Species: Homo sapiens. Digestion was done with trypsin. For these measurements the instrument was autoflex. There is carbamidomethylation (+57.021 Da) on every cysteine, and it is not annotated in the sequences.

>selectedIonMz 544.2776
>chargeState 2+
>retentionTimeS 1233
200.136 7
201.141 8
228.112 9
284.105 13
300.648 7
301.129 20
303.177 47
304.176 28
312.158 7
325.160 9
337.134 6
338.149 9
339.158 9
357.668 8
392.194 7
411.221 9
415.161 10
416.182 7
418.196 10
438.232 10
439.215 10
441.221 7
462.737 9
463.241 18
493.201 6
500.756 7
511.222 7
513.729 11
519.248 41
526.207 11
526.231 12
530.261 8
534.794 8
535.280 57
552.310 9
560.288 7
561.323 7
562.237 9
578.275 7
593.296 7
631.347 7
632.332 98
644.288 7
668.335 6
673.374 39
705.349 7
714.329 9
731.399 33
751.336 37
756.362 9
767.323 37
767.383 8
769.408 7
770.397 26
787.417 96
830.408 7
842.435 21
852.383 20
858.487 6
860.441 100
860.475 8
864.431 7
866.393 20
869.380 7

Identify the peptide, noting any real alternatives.
YHNLWAQR, 99%

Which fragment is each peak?
mz,ion
301.129,b2
303.177,y2
357.668,b5(2+)
462.737,y7(2+)
511.222,b4-NH3
560.288,y4
673.374,y5
714.329,b5
770.397,y6-NH3
787.417,y6

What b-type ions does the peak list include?
b2 and b5.

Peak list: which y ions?
y2, y4, y5, y6 and y7.

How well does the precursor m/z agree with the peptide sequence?
Referenced to the computed m/z of 544.2752, the error is +4.4 ppm.

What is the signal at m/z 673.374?
The identity of the m/z 673.374 peak is y5: the last 5 residues (LWAQR), charge 1+.